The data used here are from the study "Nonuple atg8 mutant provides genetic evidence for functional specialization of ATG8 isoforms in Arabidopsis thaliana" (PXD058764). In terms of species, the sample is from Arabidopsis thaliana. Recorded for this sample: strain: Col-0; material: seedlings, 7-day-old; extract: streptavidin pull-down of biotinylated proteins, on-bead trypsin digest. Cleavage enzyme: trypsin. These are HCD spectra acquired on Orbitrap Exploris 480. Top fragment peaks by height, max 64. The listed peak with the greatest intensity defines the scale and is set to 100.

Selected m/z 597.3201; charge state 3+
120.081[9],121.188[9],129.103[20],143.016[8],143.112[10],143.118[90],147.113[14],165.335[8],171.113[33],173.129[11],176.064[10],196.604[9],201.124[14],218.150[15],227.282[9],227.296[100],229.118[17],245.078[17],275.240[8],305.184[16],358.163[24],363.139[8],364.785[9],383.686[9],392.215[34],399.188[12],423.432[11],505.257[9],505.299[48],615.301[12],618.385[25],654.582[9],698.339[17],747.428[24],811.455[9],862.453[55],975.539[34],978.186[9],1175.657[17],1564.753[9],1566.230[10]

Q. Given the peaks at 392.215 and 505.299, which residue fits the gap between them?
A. The step is 113.084; leucine or isoleucine (L/I) has residue mass 113.084 and matches it.

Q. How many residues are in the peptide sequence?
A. Peptide length = 17 residues.

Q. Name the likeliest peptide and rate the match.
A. GLETDVTVLDEILSSAK
Posterior probability: 99%

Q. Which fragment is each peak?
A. {"147.113": "y1", "218.150": "y2", "305.184": "y3", "392.215": "y4", "505.299": "y5", "618.385": "y6", "747.428": "y7", "862.453": "y8", "975.539": "y9", "1175.657": "y11", "171.113": "b2", "615.301": "b6", "129.103": "y1-H2O", "201.124": "y2-NH3", "698.339": "b7-H2O", "143.118": "a2", "229.118": "internal-LD", "245.078": "internal-DE", "358.163": "internal-LDE"}

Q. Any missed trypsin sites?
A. No site was missed.

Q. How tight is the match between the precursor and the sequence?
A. We calculate m/z 597.3192, so the error is +1.6 ppm.

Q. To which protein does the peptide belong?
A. DExH-box ATP-dependent RNA helicase DExH11 (SKI2, F4JAA5), residues 295 to 311; number of other genes with the same peptide: 4.